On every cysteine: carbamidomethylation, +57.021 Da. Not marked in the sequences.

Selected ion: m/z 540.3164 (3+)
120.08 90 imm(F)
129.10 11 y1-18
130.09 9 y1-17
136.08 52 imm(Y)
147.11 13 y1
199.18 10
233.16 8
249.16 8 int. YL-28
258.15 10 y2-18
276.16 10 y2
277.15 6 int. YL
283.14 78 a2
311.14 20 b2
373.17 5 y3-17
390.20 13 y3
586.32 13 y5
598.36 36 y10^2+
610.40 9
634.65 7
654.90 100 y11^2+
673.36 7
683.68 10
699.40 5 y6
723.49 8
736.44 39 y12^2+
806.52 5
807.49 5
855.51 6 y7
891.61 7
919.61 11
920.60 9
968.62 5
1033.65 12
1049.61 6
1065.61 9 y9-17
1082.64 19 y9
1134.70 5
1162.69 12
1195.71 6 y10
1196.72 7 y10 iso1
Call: FYLLNIRLPVNEK, secure
PTMs: none
Bonds covered: 10 of 12
Protein's organism: Homo sapiens

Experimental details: The biological source of the sample is Homo sapiens. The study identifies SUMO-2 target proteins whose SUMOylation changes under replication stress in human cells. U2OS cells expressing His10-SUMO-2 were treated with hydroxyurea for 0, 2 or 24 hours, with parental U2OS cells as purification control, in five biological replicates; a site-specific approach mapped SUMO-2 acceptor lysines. Conditions of this sample: strain: U2OS; treatment: untreated; time: 0 h; extract: His10-SUMO-2 conjugate purification (denaturing). Enzyme: trypsin. Peptides were fragmented with HCD.